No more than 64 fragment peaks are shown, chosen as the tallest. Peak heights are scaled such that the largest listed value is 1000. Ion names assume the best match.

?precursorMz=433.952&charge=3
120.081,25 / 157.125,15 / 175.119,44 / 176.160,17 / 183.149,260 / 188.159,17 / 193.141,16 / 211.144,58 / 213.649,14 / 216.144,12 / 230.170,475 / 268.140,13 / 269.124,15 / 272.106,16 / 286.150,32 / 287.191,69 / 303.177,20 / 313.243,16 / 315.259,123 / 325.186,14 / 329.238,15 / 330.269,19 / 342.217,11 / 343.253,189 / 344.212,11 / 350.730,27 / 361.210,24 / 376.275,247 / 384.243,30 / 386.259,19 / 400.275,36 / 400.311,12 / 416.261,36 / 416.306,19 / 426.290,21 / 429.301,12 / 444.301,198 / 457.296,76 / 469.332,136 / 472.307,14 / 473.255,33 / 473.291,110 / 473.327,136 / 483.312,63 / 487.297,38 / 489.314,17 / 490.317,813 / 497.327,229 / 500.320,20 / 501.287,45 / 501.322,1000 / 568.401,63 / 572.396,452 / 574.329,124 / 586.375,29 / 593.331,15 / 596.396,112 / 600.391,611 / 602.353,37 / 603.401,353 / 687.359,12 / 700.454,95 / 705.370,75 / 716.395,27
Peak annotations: 183.149 [int. PL-CO] | 211.144 [int. PL] | 230.170 [intact tag] | 315.259 [a1] | 325.186 [int. PLN] | 342.217 [y4-NH3²⁺] | 343.253 [b1] | 350.730 [y4²⁺] | 376.275 [y1] | 416.306 [a2] | 426.290 [b2-H2O] | 444.301 [b2] | 472.307 [y2-H2O] | 473.291 [y2-NH3] | 473.327 [a3] | 483.312 [b3-H2O] | 490.317 [y2] | 501.322 [b3] | 572.396 [a4] | 586.375 [y3-NH3] | 600.391 [b4] | 603.401 [y3] | 700.454 [y4]
Peptide call: [TMT6plex]-ITGVPLNK[TMT6plex] (near certain, 99%)
Formula: C54[13C]8H108N12[15N]2O15; Bond coverage: 7 of 7; Protein's organism: Drosophila melanogaster; Residues the ladder does not order: none

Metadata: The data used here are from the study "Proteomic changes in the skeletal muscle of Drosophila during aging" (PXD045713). The sample material stems from Drosophila melanogaster. The proteins were cleaved with trypsin. The peptide ions were fragmented by HCD; the mass spectrometer was Orbitrap Fusion.